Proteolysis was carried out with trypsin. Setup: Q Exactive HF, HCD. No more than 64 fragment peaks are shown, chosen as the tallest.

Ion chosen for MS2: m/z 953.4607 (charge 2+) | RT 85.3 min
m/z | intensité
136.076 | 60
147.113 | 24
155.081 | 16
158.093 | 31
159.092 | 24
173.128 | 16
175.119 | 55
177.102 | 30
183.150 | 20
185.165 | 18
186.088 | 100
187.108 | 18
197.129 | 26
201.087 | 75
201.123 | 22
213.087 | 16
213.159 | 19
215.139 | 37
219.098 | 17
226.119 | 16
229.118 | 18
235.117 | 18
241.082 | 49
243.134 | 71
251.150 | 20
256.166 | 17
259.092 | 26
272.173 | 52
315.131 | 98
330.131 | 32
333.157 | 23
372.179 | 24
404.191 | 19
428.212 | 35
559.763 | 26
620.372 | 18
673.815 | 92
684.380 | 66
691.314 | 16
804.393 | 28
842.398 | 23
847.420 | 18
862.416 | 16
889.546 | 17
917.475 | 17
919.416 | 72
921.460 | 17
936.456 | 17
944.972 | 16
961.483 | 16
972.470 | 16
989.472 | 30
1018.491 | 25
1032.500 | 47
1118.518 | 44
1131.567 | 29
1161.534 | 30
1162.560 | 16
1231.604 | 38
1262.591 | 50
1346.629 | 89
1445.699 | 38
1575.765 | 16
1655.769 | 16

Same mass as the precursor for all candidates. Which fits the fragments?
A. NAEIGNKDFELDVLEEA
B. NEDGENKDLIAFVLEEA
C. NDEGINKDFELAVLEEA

Pick A, NAEIGNKDFELDVLEEA. Tally of matched b and y ions: 12 for A, 4 for B and 4 for C.

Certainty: 99%
What each peak is: b2 (186.09), b3 (315.13), b12++ (673.82), b12 (1346.63), y2-H2O (201.09), b10 (1118.52), b11 (1231.60), b13 (1445.70), b4 (428.21), y3-H2O (330.13), a2 (158.09), b9 (989.47), y10-H2O (1161.53), b10++ (559.76), int(LEE) (372.18), b8 (842.40), y2 (219.10), a9 (961.48)